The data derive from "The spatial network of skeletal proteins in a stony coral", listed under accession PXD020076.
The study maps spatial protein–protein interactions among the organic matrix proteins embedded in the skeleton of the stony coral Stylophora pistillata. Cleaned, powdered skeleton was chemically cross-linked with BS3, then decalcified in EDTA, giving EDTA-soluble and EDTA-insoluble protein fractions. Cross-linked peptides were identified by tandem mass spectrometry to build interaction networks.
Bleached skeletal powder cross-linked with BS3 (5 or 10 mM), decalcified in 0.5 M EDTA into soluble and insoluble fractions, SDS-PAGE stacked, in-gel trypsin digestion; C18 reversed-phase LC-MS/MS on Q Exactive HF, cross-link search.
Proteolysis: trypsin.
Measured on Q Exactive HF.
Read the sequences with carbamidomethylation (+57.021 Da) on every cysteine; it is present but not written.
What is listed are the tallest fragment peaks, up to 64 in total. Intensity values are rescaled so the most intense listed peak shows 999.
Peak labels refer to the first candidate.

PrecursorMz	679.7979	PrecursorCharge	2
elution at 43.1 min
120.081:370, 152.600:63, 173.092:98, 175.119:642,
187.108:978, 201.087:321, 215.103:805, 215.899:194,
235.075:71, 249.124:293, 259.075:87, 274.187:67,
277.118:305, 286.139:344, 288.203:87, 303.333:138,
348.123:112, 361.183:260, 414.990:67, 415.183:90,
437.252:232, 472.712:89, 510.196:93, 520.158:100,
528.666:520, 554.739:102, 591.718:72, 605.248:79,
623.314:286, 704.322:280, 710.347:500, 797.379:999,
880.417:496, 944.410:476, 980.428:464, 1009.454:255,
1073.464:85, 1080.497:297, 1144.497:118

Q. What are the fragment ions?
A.
- 175.119: y1
- 274.187: y2
- 437.252: y3
- 623.314: y5
- 710.347: y6
- 797.379: y7
- 944.410: y8
- 472.712: y8(2+)
- 1073.464: y9
- 1144.497: y10
- 215.103: b2
- 286.139: b3
- 415.183: b4
- 880.417: y8-CH4SO
- 1009.454: y9-CH4SO
- 1080.497: y10-CH4SO
- 187.108: a2
- 173.092: AE-CO internal
- 201.087: AE internal
- 235.075: M[+15.9949]S internal
- 348.123: AEM[+15.9949] internal

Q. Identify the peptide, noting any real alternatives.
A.
#1 DVAEM[+15.9949]SSGEYVR | very strong

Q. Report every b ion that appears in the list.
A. b2, b3 and b4.

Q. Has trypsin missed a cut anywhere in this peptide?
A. Zero.